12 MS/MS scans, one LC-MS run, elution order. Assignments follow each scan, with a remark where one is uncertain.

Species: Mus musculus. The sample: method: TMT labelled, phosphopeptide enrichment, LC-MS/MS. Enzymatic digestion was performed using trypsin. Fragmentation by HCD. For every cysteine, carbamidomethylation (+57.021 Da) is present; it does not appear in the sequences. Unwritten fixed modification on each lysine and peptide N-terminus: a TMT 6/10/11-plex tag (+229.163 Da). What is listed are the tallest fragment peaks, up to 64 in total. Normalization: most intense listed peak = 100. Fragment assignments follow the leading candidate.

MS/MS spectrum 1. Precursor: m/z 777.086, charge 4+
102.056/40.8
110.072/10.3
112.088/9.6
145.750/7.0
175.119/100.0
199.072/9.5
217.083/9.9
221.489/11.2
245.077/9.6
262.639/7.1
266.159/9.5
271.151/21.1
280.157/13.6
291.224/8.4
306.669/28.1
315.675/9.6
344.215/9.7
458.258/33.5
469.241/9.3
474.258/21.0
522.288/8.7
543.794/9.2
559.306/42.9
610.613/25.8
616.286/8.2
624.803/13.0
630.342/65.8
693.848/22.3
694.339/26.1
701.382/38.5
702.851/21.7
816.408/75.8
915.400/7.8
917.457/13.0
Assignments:
- 175.12: y1
- 474.26: y10++
- 702.85: y14++
- 344.22: b1
- 458.26: b2
- 559.31: b3
- 630.34: b4
- 701.38: b5
- 816.41: b6
- 917.46: b7
- 543.79: y11-NH3++
- 693.85: y14-H2O++
- 694.34: y14-NH3++
- 199.07: int. DT-H2O
- 217.08: int. DT
- 245.08: int. ED
- 271.15: int. RGG
- 102.06: Imm-E
- 112.09: Imm-R-NH3
Proposed peptide: NNTAADTEDEES[Phospho]DGEDRGGGTSGSLRR (50%); else NNTAADTEDEESDGEDRGGGTSGS[Phospho]LRR (15%); else NNTAADTEDEESDGEDRGGGTS[Phospho]GSLRR (15%); else NNTAADTEDEESDGEDRGGGT[Phospho]SGSLRR (10%)

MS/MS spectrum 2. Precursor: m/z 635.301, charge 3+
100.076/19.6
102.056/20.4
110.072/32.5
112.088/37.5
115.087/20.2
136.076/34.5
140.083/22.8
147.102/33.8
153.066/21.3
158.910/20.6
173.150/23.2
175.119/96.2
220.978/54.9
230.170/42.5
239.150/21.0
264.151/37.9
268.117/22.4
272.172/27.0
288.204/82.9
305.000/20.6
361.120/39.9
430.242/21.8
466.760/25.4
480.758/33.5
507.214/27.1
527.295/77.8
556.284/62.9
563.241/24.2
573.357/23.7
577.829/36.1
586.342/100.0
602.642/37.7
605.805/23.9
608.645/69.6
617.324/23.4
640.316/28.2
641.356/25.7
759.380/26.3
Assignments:
- 175.12: y1
- 430.24: y4
- 527.30: y5
- 264.15: y5++
- 480.76: b7++
- 605.81: b9++
- 759.38: y7-H3PO4
- 507.21: y9-H2O++
- 641.36: b4-NH3
- 640.32: b10-H3PO4++
- 602.64: parent-H3PO4+++
- 112.09: Imm-R-NH3
- 136.08: Imm-Y
- 230.17: tag ion
Proposed peptide: RSNATNSSYS[Phospho]PPTGR (90%)

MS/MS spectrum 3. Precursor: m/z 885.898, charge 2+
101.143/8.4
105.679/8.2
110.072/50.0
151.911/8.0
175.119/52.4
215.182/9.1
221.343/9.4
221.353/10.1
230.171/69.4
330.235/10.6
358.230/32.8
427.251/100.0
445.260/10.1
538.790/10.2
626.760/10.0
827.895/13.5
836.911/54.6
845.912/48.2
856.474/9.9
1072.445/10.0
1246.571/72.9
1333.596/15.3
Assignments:
- 175.12: y1
- 1246.57: y11
- 358.23: b1
- 427.25: b2-H3PO4
- 538.79: b9-H3PO4++
- 330.24: a1
- 836.91: parent-H3PO4++
- 110.07: Imm-H
- 230.17: tag ion
Proposed peptide: QS[Phospho]PSAGVHTFCDR (60%); else QSPSAGVHT[Phospho]FCDR (25%)

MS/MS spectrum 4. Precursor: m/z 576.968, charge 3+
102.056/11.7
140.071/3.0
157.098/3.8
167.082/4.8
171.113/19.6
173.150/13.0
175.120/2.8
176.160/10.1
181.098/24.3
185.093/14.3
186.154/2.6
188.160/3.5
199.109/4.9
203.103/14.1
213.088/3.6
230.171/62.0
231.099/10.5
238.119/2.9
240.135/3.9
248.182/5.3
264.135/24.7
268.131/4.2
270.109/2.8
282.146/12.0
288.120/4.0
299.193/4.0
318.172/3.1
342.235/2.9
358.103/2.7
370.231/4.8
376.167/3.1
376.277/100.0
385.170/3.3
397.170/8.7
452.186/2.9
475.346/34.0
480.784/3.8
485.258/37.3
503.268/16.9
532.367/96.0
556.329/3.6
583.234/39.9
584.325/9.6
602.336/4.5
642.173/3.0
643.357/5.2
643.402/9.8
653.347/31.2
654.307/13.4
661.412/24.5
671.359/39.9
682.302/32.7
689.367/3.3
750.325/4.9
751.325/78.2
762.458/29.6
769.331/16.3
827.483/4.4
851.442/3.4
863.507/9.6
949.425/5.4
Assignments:
- 376.28: y1
- 475.35: y2
- 532.37: y3
- 661.41: y4
- 762.46: y5
- 863.51: y6
- 480.78: y7++
- 397.17: b1
- 583.23: b3
- 682.30: b4
- 769.33: b5
- 643.40: y4-H2O
- 370.23: b2-H3PO4
- 485.26: b3-H3PO4
- 584.33: b4-H3PO4
- 671.36: b5-H3PO4
- 751.33: b5-H2O
- 949.43: b7-H2O
- 654.31: a4
- 157.10: int. GV
- 167.08: int. SP-H2O
- 171.11: int. PT-CO
- 181.10: int. PT-H2O
- 185.09: int. SP
- 199.11: int. PT
- 203.10: int. TT
- 213.09: int. TE-H2O
- 231.10: int. TE
- 270.11: int. TEG-H2O
- 288.12: int. TEG
- 102.06: Imm-E
- 230.17: tag ion
Proposed peptide: S[Phospho]ADVSPTTEGVK (99%)

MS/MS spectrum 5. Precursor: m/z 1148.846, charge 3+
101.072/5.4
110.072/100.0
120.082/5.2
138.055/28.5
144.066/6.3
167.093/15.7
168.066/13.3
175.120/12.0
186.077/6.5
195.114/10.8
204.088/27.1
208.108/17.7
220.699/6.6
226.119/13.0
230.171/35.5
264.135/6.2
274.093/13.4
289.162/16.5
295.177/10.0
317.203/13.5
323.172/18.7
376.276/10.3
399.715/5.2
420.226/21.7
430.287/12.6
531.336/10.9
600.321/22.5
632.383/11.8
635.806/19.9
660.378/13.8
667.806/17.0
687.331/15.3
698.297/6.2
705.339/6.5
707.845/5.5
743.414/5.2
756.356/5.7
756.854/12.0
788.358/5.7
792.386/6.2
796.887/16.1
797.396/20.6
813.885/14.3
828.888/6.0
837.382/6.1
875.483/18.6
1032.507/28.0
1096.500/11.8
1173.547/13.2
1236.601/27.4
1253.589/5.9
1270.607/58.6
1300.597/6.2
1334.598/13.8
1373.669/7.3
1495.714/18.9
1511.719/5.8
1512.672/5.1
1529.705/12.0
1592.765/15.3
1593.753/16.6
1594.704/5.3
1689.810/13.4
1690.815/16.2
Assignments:
- 175.12: y1
- 289.16: y2
- 792.39: y7
- 1334.60: y12
- 667.81: y12++
- 828.89: y15++
- 317.20: b1
- 430.29: b2
- 531.34: b3
- 660.38: b4
- 1096.50: b8
- 1300.60: b10
- 1173.55: y11-CH4SO
- 1270.61: y12-CH4SO
- 635.81: y12-CH4SO++
- 1495.71: y14-CH4SO
- 1592.77: y15-CH4SO
- 796.89: y15-CH4SO++
- 743.41: b5-CH4SO
- 1032.51: b8-CH4SO
- 1236.60: b10-CH4SO
- 632.38: a4
- 323.17: int. PPQ
- 420.23: int. PPPQ
- 101.07: Imm-Q
- 110.07: Imm-H
- 120.08: Imm-F
- 230.17: tag ion
- 797.40: y15-CH4SO++ isotope
Proposed peptide: SLTEM[Oxidation]SSDFGHSS[Phospho]PPPQPPSM[Oxidation]NSLSSENR (65%); else SLTEM[Oxidation]SSDFGHS[Phospho]SPPPQPPSM[Oxidation]NSLSSENR (25%)

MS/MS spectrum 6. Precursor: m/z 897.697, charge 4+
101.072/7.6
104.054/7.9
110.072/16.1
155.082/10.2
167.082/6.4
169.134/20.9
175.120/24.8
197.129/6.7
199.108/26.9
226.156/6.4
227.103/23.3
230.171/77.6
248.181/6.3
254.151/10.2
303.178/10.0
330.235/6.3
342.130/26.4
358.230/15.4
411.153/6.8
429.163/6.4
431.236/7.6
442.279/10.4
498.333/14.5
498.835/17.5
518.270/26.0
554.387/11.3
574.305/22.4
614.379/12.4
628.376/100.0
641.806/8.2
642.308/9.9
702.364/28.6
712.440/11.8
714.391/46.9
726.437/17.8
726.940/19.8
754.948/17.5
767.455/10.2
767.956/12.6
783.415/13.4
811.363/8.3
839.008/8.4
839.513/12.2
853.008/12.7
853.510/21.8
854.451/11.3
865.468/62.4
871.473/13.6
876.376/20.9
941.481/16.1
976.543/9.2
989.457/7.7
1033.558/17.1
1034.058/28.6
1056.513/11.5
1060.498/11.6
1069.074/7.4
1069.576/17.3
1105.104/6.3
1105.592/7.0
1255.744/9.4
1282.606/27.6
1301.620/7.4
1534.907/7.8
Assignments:
- 175.12: y1
- 303.18: y2
- 431.24: y3
- 518.27: y4
- 714.39: y6
- 358.23: b1
- 574.31: b3
- 702.36: b4
- 1255.74: b7
- 628.38: b7++
- 726.44: b9++
- 754.95: b10++
- 853.01: b12++
- 1033.56: b15++
- 1069.07: b16++
- 783.42: y7-H3PO4
- 854.45: y8-H3PO4
- 941.48: y9-H3PO4
- 1056.51: y10-H3PO4
- 1282.61: y12-H3PO4
- 641.81: y12-H3PO4++
- 330.24: a1
- 155.08: int. GP
- 169.13: int. PV-CO
- 197.13: int. PV
- 199.11: int. PE-CO
- 227.10: int. PE
- 254.15: int. PVG
- 342.13: int. PED
- 429.16: int. PEDS
- 554.39: int. PVK
- 101.07: Imm-Q
- 104.05: Imm-M
- 230.17: tag ion
- 642.31: y12-H3PO4++ isotope
- 726.94: b9++ isotope
- 853.51: b12++ isotope
- 1034.06: b15++ isotope
- 1069.58: b16++ isotope
Proposed peptide: QSEQPVKPVGPVMDDAAPEDSAS[Phospho]PVSQQR (99%)

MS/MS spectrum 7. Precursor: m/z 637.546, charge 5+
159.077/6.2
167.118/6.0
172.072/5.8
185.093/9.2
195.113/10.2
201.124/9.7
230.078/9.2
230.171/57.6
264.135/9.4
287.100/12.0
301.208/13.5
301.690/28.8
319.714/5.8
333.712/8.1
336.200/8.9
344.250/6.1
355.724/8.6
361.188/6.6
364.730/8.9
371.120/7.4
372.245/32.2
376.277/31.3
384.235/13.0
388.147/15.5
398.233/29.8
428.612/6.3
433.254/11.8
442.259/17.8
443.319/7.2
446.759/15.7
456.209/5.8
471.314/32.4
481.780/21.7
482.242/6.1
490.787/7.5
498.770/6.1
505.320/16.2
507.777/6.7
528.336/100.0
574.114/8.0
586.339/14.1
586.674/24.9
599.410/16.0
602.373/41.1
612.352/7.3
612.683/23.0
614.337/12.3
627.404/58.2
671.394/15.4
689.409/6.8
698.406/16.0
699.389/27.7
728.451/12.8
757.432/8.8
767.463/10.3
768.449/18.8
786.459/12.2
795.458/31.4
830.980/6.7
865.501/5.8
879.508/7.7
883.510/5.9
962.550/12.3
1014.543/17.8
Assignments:
- 376.28: y1
- 505.32: y2
- 602.37: y3
- 301.69: y3++
- 482.24: y6++
- 301.21: b1
- 372.25: b2
- 471.31: b3
- 528.34: b4
- 627.40: b5
- 728.45: b6
- 1014.54: b9
- 671.39: y4-H3PO4
- 336.20: y4-H3PO4++
- 768.45: y5-H3PO4
- 865.50: y6-H3PO4
- 433.25: y6-H3PO4++
- 962.55: y7-H3PO4
- 481.78: y7-H3PO4++
- 767.46: b7-H2O
- 344.25: a2
- 443.32: a3
- 599.41: a5
- 159.08: int. TG
- 167.12: int. PP-CO
- 172.07: int. GN
- 195.11: int. PP
- 201.12: int. VT
- 230.08: int. ND
- 287.10: int. GND
- 388.15: int. TGND
- 698.41: int. PNKE
- 795.46: int. PPNKE
- 230.17: tag ion
Proposed peptide: AAVGVTGNDITTPPNKEPPPS[Phospho]PEK (90%); else AAVGVTGNDITT[Phospho]PPNKEPPPSPEK (5%)

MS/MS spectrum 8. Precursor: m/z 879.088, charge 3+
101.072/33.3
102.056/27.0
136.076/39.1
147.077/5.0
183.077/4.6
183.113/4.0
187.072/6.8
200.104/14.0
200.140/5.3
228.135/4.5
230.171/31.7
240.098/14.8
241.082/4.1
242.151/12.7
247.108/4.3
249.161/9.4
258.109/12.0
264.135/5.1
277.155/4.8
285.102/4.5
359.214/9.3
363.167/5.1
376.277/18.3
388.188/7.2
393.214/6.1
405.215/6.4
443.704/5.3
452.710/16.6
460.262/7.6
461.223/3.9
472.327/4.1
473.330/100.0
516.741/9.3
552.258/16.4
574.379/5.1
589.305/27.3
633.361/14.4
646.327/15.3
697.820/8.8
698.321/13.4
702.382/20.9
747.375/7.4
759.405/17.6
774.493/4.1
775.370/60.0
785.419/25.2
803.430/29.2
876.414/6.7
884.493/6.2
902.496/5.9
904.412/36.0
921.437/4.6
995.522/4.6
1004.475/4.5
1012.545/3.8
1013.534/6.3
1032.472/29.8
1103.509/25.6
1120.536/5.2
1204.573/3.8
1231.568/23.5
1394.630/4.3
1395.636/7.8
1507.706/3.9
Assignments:
- 376.28: y1
- 473.33: y2
- 633.36: y3
- 359.21: b1
- 460.26: b2
- 589.31: b3
- 646.33: b4
- 775.37: b5
- 904.41: b6
- 1032.47: b7
- 1103.51: b8
- 1231.57: b9
- 1394.63: b10
- 1507.71: b11
- 702.38: y4-H3PO4
- 803.43: y5-H3PO4
- 902.50: y6-H3PO4
- 747.38: a5
- 876.41: a6
- 1004.48: a7
- 187.07: int. EG
- 200.10: int. QA
- 200.14: int. QV-CO
- 228.14: int. QV
- 240.10: int. EQ-H2O
- 242.15: int. LQ
- 249.16: int. YL-CO
- 258.11: int. EQ
- 277.16: int. YL
- 363.17: int. AQY
- 405.22: int. QYL
- 101.07: Imm-Q
- 102.06: Imm-E
- 136.08: Imm-Y
- 230.17: tag ion
Proposed peptide: ETEGEEQAQYLQVTS[Phospho]CPK (95%)

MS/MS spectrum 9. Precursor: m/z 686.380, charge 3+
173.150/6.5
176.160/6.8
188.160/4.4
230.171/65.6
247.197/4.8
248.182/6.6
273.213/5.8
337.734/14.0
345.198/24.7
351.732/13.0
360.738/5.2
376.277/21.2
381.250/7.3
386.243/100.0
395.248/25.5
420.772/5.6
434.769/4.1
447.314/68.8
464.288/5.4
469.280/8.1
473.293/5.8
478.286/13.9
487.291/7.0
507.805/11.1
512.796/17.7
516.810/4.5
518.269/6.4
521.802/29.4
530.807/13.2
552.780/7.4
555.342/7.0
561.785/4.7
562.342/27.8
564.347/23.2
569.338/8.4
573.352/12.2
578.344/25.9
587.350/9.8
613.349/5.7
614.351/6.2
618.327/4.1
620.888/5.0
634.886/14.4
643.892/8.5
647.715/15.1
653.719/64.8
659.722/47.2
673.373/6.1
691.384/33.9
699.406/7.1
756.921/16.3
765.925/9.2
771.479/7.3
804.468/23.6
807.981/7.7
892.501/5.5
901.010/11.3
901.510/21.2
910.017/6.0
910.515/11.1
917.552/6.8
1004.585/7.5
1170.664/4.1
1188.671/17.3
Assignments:
- 376.28: y1
- 447.31: y2
- 562.34: y3
- 691.38: y4
- 804.47: y5
- 917.55: y6
- 1004.59: y7
- 1188.67: y9
- 345.20: b1
- 351.73: b2++
- 673.37: y4-H2O
- 1170.66: y9-H2O
- 807.98: y11-H3PO4++
- 771.48: b3-H3PO4
- 386.24: b3-H3PO4++
- 434.77: b4-H3PO4++
- 478.29: b5-H3PO4++
- 518.27: b5-H2O++
- 521.80: b6-H3PO4++
- 561.79: b6-H2O++
- 578.34: b7-H3PO4++
- 618.33: b7-H2O++
- 634.89: b8-H3PO4++
- 699.41: b9-H3PO4++
- 756.92: b10-H3PO4++
- 653.72: parent-H3PO4+++
- 230.17: tag ion
Proposed peptide: DKS[Phospho]PSSLLEDAK (99%)

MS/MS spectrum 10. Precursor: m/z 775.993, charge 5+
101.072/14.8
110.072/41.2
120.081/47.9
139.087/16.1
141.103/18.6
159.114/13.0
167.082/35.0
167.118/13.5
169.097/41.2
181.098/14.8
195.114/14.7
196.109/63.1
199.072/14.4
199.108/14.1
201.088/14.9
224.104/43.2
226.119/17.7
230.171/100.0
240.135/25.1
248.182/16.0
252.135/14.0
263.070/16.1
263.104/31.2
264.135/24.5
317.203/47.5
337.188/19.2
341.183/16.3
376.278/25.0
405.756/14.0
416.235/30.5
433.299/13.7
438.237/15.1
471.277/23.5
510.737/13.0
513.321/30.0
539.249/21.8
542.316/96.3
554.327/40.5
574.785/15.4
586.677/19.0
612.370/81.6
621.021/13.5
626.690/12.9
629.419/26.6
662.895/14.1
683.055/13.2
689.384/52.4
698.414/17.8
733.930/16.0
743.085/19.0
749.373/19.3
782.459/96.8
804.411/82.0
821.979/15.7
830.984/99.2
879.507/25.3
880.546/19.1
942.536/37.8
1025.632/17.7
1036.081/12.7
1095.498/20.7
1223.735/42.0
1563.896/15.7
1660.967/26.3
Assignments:
- 376.28: y1
- 1025.63: y7
- 513.32: y7++
- 1223.74: y9
- 612.37: y9++
- 662.90: y10++
- 698.41: y11++
- 733.93: y12++
- 1563.90: y13
- 782.46: y13++
- 1660.97: y14
- 830.98: y14++
- 554.33: y14+++
- 879.51: y15++
- 586.68: y15+++
- 317.20: b1
- 471.28: b3
- 542.32: b4
- 689.38: b5
- 804.41: b6
- 1095.50: b9
- 405.76: y5-NH3++
- 821.98: y14-H2O++
- 942.54: y17-H3PO4++
- 141.10: int. PA-CO
- 167.12: int. PP-CO
- 169.10: int. PA
- 181.10: int. TP-H2O
- 195.11: int. PP
- 199.11: int. TP
- 201.09: int. AE
- 226.12: int. PGA
- 240.14: int. PAA
- 263.07: int. DM[Oxidation]
- 263.10: int. FD
- 337.19: int. PPAA
- 341.18: int. PAAT
- 438.24: int. PPAAT
- 120.08: Imm-F
- 230.17: tag ion
Proposed peptide: SPGAFDM[Oxidation]SGVGGSLAESVGS[Phospho]PPPAATPTPTPPTRK (80%); else SPGAFDM[Oxidation]S[Phospho]GVGGSLAESVGSPPPAATPTPTPPTRK (5%)

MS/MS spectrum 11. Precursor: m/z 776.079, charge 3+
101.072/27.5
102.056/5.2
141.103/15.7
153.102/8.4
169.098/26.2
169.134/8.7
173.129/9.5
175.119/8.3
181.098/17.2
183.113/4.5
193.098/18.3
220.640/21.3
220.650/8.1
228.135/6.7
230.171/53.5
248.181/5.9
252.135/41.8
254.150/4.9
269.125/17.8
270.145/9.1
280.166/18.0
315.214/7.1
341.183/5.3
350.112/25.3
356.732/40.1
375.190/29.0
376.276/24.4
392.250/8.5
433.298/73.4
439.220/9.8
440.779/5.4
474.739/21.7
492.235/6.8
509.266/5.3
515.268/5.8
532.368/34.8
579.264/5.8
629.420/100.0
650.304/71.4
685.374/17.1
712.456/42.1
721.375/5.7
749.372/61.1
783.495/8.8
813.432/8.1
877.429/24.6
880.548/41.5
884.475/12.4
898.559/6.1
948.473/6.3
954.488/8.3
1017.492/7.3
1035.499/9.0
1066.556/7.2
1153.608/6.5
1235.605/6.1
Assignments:
- 376.28: y1
- 433.30: y2
- 532.37: y3
- 629.42: y4
- 315.21: y4++
- 492.24: b2
- 579.26: b3
- 650.30: b4
- 749.37: b5
- 877.43: b6
- 948.47: b7
- 1035.50: b8
- 1235.61: b10
- 712.46: y5-H3PO4
- 356.73: y5-H3PO4++
- 783.50: y6-H3PO4
- 392.25: y6-H3PO4++
- 880.55: y7-H3PO4
- 440.78: y7-H3PO4++
- 515.27: b3-CH4SO
- 685.37: b5-CH4SO
- 813.43: b6-CH4SO
- 884.48: b7-CH4SO
- 1017.49: b8-H2O
- 721.38: a5
- 141.10: int. PA-CO
- 169.10: int. PA
- 228.14: int. VQ
- 254.15: int. PVG
- 350.11: int. PAT[Phospho]
- 101.07: Imm-Q
- 230.17: tag ion
Proposed peptide: M[Oxidation]DSAVQASLSLPAT[Phospho]PVGK (99%)

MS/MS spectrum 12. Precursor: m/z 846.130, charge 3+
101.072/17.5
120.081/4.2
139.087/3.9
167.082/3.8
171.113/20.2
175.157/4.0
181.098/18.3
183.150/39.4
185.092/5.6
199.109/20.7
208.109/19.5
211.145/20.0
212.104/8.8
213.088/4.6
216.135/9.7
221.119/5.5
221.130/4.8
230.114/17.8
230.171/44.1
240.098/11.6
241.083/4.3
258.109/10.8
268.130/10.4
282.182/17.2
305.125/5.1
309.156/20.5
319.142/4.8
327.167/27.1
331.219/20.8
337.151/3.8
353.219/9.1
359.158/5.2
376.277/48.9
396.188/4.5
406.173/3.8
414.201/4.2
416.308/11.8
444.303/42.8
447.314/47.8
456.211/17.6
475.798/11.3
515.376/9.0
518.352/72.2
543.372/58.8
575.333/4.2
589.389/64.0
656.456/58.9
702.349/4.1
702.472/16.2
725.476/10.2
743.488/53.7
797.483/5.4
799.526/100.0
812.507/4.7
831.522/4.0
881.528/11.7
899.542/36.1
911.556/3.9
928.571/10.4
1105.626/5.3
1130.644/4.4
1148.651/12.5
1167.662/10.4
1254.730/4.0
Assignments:
- 376.28: y1
- 447.31: y2
- 518.35: y3
- 589.39: y4
- 702.47: y5
- 799.53: y6
- 928.57: y7
- 1254.73: y10
- 331.22: b1
- 444.30: b2
- 543.37: b3
- 656.46: b4
- 743.49: b5
- 725.48: b5-H2O
- 812.51: b6-H2O
- 899.54: b7-H3PO4
- 416.31: a2
- 515.38: a3
- 167.08: int. SP-H2O
- 171.11: int. PT-CO
- 181.10: int. PT-H2O
- 183.15: int. PL-CO
- 185.09: int. SP
- 199.11: int. PT
- 211.15: int. PL
- 212.10: int. TQ-H2O
- 230.11: int. TQ
- 240.10: int. QE-H2O
- 258.11: int. QE
- 282.18: int. PLA
- 309.16: int. PTQ-H2O
- 327.17: int. PTQ
- 353.22: int. PLAA
- 359.16: int. TQE
- 414.20: int. SPTQ
- 456.21: int. PTQE
- 101.07: Imm-Q
- 230.17: tag ion
Proposed peptide: TLVLSSS[Phospho]PTSPTQEPLAAAK (70%); else TLVLSS[Phospho]SPTSPTQEPLAAAK (20%); else TLVLSSSPTS[Phospho]PTQEPLAAAK (5%)